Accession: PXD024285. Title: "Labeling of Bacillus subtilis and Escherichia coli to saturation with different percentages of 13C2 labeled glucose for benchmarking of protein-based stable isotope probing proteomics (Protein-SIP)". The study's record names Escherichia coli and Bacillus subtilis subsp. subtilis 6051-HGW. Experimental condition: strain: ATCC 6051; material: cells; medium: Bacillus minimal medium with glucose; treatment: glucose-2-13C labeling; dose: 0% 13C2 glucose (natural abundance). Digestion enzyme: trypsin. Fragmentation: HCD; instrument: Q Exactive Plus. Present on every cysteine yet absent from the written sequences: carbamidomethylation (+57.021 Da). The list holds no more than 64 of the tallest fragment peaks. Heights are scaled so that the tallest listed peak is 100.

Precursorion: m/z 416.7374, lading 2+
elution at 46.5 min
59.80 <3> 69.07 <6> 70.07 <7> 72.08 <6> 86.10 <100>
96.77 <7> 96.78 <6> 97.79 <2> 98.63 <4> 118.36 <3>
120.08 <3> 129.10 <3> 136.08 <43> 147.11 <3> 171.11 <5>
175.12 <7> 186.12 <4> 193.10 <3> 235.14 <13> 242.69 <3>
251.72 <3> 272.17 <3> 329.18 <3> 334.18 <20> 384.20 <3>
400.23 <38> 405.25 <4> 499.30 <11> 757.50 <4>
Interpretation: IGYVPQR
P(correct): 80%
Other possibilities: none close
Observed mass: 831.460 Da
Labelled peaks:
59.80 <3> [none] 69.07 <6> [none] 70.07 <7> [imm. P] 72.08 <6> [imm. V] 86.10 <100> [imm. L/I]
96.77 <7> [none] 96.78 <6> [none] 97.79 <2> [none] 98.63 <4> [none] 118.36 <3> [none]
120.08 <3> [none] 129.10 <3> [none] 136.08 <43> [imm. Y] 147.11 <3> [none] 171.11 <5> [b2]
175.12 <7> [y1] 186.12 <4> [none] 193.10 <3> [none] 235.14 <13> [none] 242.69 <3> [none]
251.72 <3> [none] 272.17 <3> [none] 329.18 <3> [none] 334.18 <20> [b3] 384.20 <3> [none]
400.23 <38> [y3] 405.25 <4> [none] 499.30 <11> [y4] 757.50 <4> [none]